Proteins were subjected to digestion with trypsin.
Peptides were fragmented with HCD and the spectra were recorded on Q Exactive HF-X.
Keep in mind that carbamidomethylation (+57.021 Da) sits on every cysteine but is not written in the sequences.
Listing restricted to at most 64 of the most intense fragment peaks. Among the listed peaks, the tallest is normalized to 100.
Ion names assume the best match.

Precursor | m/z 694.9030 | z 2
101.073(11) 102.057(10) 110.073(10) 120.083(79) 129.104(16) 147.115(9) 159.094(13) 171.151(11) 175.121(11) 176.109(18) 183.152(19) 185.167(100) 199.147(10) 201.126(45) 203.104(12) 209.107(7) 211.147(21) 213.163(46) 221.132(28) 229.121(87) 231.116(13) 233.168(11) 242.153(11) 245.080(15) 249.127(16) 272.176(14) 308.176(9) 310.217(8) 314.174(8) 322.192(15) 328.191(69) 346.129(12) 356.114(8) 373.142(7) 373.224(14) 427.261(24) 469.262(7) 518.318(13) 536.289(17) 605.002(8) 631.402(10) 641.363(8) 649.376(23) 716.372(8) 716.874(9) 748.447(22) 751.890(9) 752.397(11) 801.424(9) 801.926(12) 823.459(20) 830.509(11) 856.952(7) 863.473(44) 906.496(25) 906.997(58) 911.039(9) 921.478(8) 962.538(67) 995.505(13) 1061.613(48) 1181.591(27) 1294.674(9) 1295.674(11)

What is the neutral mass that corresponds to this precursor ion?
Using (m/z − 1.00728) × 2, the mass is 1387.791 Da.

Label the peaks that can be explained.
175.121 → y1
201.126 → a2
229.121 → b2
272.176 → y2
314.174 → int(VVD)
328.191 → b3
373.224 → y3
427.261 → b4
536.289 → y4
641.363 → b6
649.376 → y5
748.447 → y6
863.473 → y7
962.538 → y8
1061.613 → y9

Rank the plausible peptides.
* DLVVVDVIYTPR [confident]
Probable co-eluting peptide: LVFTEDEQPIVAHIWGDKPEFFR (4+), giving b2 213.163, y2 322.192, y3 469.262, y6 823.459, y8 995.505, y9 1181.591, y10 1294.674